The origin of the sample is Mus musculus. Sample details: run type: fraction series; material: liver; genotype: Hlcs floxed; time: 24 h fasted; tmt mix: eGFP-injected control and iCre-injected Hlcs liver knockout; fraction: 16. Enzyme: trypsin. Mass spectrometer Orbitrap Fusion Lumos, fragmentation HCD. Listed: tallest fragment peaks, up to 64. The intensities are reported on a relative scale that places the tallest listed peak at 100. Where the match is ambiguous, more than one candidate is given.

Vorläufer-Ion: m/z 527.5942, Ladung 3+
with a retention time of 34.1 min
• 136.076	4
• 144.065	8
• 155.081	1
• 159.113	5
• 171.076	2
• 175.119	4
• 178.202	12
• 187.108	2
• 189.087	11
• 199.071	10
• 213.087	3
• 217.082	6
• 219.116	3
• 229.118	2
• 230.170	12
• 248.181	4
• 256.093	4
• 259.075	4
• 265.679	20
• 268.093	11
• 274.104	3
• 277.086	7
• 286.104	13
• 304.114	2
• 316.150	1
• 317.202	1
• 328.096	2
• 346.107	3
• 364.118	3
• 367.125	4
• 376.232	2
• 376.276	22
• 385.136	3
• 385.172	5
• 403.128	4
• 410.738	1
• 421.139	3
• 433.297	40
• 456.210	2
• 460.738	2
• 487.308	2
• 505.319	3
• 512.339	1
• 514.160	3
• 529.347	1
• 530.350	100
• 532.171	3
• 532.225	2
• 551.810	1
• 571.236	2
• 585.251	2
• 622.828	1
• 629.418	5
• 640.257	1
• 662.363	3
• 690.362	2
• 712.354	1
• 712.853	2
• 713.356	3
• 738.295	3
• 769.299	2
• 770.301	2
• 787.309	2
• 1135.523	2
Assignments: int(PG) (155.081), int(SV-28) (159.113), int(SV) (187.108), a2 (189.087), b2-18 (199.071), b2 (217.082), int(VE) (229.118), intact tag (230.170), int(EGS-18) (256.093), int(EM[Oxidation]-18) (259.075), y3^2 (265.679), int(EGS) (274.104), int(EM[Oxidation]) (277.086), b3-18 (286.104), b3 (304.114), int(SVE) (316.150), int(SEM[Oxidation]-18) (346.107), int(SEM[Oxidation]) (364.118), y1 (376.276), b4-18 (385.172), int(GSEM[Oxidation]) (421.139), y2 (433.297), y3-18 (512.339), y3 (530.350), b5 (532.225), b6-18 (571.236), y4 (629.418), b8-18 (787.309)
ID: DTSVEGSEM[Oxidation]VPGK[TMT6plex] (prob. 0.99)
Mods: oxidation on M9 and a TMT 6/10/11-plex tag on K13
Molecular formula: C62[13C]4H110N15[15N]O26S
Precursor mass error: +0.3 ppm
Backbone bonds with an ion: 7 of 12
Protein match: Regulator of chromosome condensation (Rcc1, Q8VE37)
Location: 102-114
Precursor neutral mass: 1579.761 Da